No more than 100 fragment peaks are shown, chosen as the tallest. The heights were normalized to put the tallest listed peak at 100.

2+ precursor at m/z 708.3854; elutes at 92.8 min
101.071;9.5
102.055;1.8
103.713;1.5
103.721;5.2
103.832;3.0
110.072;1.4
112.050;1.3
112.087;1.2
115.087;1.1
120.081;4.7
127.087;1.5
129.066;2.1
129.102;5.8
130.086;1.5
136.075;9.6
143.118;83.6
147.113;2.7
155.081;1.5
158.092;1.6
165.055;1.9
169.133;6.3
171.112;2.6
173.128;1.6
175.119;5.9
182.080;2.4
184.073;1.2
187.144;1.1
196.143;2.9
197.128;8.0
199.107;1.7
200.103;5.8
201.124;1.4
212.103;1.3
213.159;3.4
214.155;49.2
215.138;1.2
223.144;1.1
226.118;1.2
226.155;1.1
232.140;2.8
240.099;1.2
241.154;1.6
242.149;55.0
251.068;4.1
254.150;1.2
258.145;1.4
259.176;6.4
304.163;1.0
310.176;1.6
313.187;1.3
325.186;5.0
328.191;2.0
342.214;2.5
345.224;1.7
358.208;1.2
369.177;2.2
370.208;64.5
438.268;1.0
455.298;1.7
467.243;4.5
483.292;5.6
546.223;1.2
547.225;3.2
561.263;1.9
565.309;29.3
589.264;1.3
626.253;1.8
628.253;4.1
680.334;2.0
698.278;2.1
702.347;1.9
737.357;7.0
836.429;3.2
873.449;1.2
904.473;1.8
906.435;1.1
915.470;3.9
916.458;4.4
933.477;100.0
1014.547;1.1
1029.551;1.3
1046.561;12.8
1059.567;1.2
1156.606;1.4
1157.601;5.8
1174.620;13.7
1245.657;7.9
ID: (cam)-IAQIPVGDGYLGR
Estimated confidence: 85%
Elemental formula: C63H102N18O19; Precursor mass error: -0.4 ppm; Matched intensity: 83%; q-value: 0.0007; Protein match: ATP synthase subunit alpha, chloroplastic (atpA, P56294); Location: 95-107
Marked peaks: 175.119 [y1] | 232.140 [y2] | 345.224 [y3] | 565.309 [y5] | 680.334 [y6] | 737.357 [y7] | 836.429 [y8] | 933.477 [y9] | 467.243 [y9²⁺] | 1046.561 [y10] | 1174.620 [y11] | 1245.657 [y12] | 171.112 [b1] | 242.149 [b2] | 370.208 [b3] | 483.292 [b4] | 158.092 [y1-NH3] | 915.470 [y9-H2O] | 916.458 [y9-NH3] | 1156.606 [y11-H2O] | 1157.601 [y11-NH3] | 143.118 [a1] | 214.155 [a2] | 342.214 [a3] | 455.298 [a4] | 169.133 [int(PV-CO)] | 197.128 [int(PV)] | 200.103 [int(AQ)] | 254.150 [int(PVG)] | 313.187 [int(AQI)] | 369.177 [int(PVGD)] | 438.268 [int(QIPV)] | 589.264 [int(PVGDGY)] | 101.071 [Imm-Q] | 112.087 [Imm-R-NH3] | 136.075 [Imm-Y]

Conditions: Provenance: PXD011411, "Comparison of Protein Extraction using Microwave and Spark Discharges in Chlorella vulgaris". The sample analysed here came from Chlorella vulgaris. The study compares protein extraction from the green alga Chlorella vulgaris by classical microwave treatment and by a self-developed spark discharge (plasma), and looks at protein modifications to judge which method is gentler. Proteins were recovered from the supernatant and the pellet, processed either directly after treatment or after 2 h incubation on ice. Conditions of this sample: material: whole cells; treatment: spark discharge; extract: pellet; time: directly processed. The proteins were cleaved with trypsin. Acquisition details: instrument Q Exactive, fragmentation HCD.